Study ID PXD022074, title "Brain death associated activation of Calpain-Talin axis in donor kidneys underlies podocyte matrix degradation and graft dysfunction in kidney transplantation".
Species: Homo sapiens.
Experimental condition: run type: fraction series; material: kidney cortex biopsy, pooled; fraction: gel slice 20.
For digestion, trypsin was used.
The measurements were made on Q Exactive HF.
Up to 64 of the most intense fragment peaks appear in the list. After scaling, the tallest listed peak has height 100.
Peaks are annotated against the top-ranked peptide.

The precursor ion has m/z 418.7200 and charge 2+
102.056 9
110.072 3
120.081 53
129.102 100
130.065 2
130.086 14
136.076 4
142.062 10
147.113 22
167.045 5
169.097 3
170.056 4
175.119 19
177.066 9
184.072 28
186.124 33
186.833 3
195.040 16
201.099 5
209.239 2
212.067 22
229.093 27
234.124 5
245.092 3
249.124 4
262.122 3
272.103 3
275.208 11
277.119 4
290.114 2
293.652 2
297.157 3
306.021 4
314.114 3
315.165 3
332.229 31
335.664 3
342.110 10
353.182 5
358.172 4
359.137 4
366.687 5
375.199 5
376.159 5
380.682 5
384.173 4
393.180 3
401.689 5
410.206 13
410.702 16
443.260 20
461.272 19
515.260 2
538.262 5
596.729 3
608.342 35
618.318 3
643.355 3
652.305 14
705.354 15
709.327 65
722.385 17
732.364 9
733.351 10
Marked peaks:
  102.056 E immonium
  120.081 F immonium
  129.102 y(1)-H2O
  130.086 y(1)-NH3
  147.113 y(1)
  201.099 a(2)
  212.067 b(2)-NH3
  229.093 b(2)
  249.124 internal FE-CO
  275.208 y(2)
  277.119 internal FE
  297.157 internal EGK-H2O
  315.165 internal EGK
  332.229 y(3)
  353.182 y(6)-NH3 2+
  359.137 b(3)-NH3
  376.159 b(3)
  410.206 precursor-NH3 2+
  443.260 y(4)-H2O
  461.272 y(4)
  608.342 y(5)
  705.354 y(6)-NH3
  722.385 y(6)
Peptide candidates:
- NNFEGKK	very likely, 90%
Modified residues: none | Theoretical neutral mass: 835.4188 Da | Error: +7.9 ppm | Matched intensity: 56% | Bonds covered: 6 of 6 | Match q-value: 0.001 | Protein match: Molybdopterin synthase catalytic subunit (MOCS2, O96007) | Protein positions: 80-86 | Species: Homo sapiens | Stretches of unproven order: none
Likely also present: KGNYAER, 2+, precursor 419.21. Ions: y(1) 175.119, b(2) 186.124, y(3) 375.199, y(4) 538.262, y(5) 652.305, y(6) 709.327